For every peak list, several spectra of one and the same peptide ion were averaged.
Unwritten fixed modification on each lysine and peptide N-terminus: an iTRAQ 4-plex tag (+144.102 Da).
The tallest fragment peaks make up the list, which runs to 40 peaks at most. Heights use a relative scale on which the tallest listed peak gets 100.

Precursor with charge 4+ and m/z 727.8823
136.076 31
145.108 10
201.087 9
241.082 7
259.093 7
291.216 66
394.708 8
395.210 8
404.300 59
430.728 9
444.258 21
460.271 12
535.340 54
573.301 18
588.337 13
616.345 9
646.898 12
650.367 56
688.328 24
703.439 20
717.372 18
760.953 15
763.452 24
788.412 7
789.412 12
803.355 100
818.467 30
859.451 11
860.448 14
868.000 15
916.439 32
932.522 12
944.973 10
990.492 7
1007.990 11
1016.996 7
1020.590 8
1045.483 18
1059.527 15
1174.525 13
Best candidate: GLEEDDLEEVDDLKGSILDMLK
P(correct): 0.99
Close rivals: nothing close
PTMs: only the fixed ones; Share of listed intensity explained: 79%; Bond coverage: 18 of 21
Fragment assignments:
136.076 31 unassigned
145.108 10 tag ion
201.087 9 unassigned
241.082 7 EE-H2O internal
259.093 7 EE internal
291.216 66 y1
394.708 8 unassigned
395.210 8 unassigned
404.300 59 y2
430.728 9 unassigned
444.258 21 b3
460.271 12 unassigned
535.340 54 y3
573.301 18 b4
588.337 13 unassigned
616.345 9 DDLK internal
646.898 12 y9^2
650.367 56 y4
688.328 24 b5
703.439 20 y10^2
717.372 18 unassigned
760.953 15 y11^2
763.452 24 y5
788.412 7 unassigned
789.412 12 unassigned
803.355 100 b6
818.467 30 y12^2
859.451 11 unassigned
860.448 14 unassigned
868.000 15 y13^2
916.439 32 b7
932.522 12 y14^2
944.973 10 b14^2
990.492 7 unassigned
1007.990 11 b16-H2O^2
1016.996 7 b16^2
1020.590 8 y8
1045.483 18 b8
1059.527 15 unassigned
1174.525 13 b9

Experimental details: Sample source (organism): Plasmodium falciparum. The spectra were recorded with HCD fragmentation.